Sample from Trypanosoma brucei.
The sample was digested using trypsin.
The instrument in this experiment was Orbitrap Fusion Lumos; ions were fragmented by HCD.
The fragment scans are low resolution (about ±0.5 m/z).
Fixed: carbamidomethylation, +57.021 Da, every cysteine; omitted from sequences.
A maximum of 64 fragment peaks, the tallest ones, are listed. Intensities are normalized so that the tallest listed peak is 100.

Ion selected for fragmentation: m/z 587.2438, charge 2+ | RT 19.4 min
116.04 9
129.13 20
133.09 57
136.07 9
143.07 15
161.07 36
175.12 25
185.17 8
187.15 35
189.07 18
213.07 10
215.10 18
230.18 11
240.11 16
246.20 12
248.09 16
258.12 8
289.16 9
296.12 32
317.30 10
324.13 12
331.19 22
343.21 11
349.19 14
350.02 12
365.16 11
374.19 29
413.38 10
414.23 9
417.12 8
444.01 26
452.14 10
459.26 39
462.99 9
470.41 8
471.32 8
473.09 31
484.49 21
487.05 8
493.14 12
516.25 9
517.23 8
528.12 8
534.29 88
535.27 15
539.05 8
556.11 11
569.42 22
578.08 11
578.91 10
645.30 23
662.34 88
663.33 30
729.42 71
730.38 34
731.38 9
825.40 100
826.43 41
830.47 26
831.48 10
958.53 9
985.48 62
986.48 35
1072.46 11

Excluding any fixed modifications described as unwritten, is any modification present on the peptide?
Modifications to report: none.

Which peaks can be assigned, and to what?
imm. Y at 136.07, a_2 at 161.07, y_1 at 175.12, b_2 at 189.07, y_2 at 246.20, y_3 at 317.30, b_3-H2O at 331.19, b_3 at 349.19, y_4 at 374.19, y_7^2+ at 413.38, y_5 at 534.29, y_5 iso1 at 535.27, y_6-NH3 at 645.30, y_6 at 662.34, y_6 iso1 at 663.33, y_7 at 825.40, y_7 iso1 at 826.43, y_8 at 985.48, y_8 iso1 at 986.48, y_9 at 1072.46

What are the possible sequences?
TSCYQCGAAR
Confidence: secure, 99%
Runners-up: none

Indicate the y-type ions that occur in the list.
y1, y2, y3, y4, y5, y6, y7, y8 and y9.

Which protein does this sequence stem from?
RanBP2-type domain-containing protein (Tb10.70.1110, Q38B21), residues 398 to 407.

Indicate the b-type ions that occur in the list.
b2 and b3.

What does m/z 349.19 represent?
For m/z 349.19, the assignment is b_3: the first 3 residues (TSC), charge 1+.